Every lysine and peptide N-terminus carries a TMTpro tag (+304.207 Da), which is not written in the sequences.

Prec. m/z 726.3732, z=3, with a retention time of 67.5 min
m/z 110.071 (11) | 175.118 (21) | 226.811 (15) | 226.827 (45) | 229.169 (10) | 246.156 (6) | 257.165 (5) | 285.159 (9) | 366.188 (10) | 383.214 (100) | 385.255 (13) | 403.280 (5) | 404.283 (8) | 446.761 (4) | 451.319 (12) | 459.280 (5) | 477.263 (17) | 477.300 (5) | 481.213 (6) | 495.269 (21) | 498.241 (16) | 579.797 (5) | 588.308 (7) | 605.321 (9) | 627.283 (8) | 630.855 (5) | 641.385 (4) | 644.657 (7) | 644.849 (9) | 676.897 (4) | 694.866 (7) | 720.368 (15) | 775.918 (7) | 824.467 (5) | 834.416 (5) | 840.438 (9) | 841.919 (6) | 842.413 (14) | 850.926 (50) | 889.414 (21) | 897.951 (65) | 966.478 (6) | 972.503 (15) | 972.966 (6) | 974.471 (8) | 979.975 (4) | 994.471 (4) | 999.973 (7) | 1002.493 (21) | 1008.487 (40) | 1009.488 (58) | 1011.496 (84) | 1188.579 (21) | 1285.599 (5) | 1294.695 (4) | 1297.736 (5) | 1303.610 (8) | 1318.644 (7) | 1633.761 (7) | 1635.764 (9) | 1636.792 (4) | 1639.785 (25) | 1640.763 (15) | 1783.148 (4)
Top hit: GDQIRDWLYVEDHAR
Confidence: 99%
Alternatives: none found
Mods: only the fixed ones | Molecular formula: C90[13C]7H146N26[15N]2O29 | Mass error: -0.4 ppm | Cleavages seen: 11 of 14 | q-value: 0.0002 | Observed mass: 2176.098 Da | Residues the ladder does not order: G1-D2, I4-R5, Y9-V10
Peak annotations: 383.21 is y3, 897.95 is b12++, 850.93 is y13++, 1188.58 is y9, 1002.49 is y8, 495.27 is b6++, 889.41 is y7, 175.12 is y1, 477.26 is b2, 498.24 is y4, 972.50 is b6-NH3, 720.37 is prec-H2O+++, 842.41 is y13-NH3++, 110.07 is imm. H, 366.19 is y3-NH3, 605.32 is b3, 840.44 is b11++, 644.85 is b8++, 627.28 is y5, 1303.61 is y10, 588.31 is b7++, 775.92 is b10++, 841.92 is y13-H2O++, 246.16 is y2, 481.21 is y4-NH3, 966.48 is b13++, 1285.60 is y10-H2O, 579.80 is b7-NH3++

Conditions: The digestion used trypsin. Analysis was carried out on Orbitrap Fusion Lumos.